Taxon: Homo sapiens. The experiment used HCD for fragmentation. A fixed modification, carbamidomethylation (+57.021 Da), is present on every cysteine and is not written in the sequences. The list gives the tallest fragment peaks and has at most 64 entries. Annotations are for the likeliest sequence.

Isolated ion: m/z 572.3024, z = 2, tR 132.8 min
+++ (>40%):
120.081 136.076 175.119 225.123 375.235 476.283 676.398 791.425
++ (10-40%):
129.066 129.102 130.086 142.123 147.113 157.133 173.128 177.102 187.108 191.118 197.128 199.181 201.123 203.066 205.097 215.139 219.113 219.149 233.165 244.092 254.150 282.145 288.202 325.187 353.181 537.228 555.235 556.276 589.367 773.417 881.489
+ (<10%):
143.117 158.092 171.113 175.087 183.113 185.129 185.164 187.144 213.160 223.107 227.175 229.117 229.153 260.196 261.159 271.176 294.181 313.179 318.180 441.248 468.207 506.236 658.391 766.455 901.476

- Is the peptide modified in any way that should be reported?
  Modified: yes (cyclisation to pyroglutamate on the N-terminus).

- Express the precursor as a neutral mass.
  From (m/z − 1.00728) × 2 we get 1142.590 Da.

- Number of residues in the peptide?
  Residues: 11.

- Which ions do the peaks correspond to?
  175.12 (y1); 288.20 (y2); 375.24 (y3); 476.28 (y4); 589.37 (y5); 676.40 (y6); 791.43 (y7); 225.12 (b2); 282.15 (b3); 353.18 (b4); 468.21 (b5); 555.24 (b6); 158.09 (y1-NH3); 271.18 (y2-NH3); 658.39 (y6-H2O); 773.42 (y7-H2O); 901.48 (y9-H2O); 537.23 (b6-H2O); 197.13 (a2); 254.15 (a3); 325.19 (a4); 129.07 (internal-GA); 143.12 (internal-LG-CO); 171.11 (internal-LG); 173.13 (internal-SL-CO); 183.11 (internal-SL-H2O); 187.14 (internal-LT-CO); 201.12 (internal-SL); 203.07 (internal-DS); 215.14 (internal-LT); 244.09 (internal-GAD)

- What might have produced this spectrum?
  1) (-17.03)-QLGADSLTSLR - 99%

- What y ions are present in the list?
  y1, y2, y3, y4, y5, y6 and y7.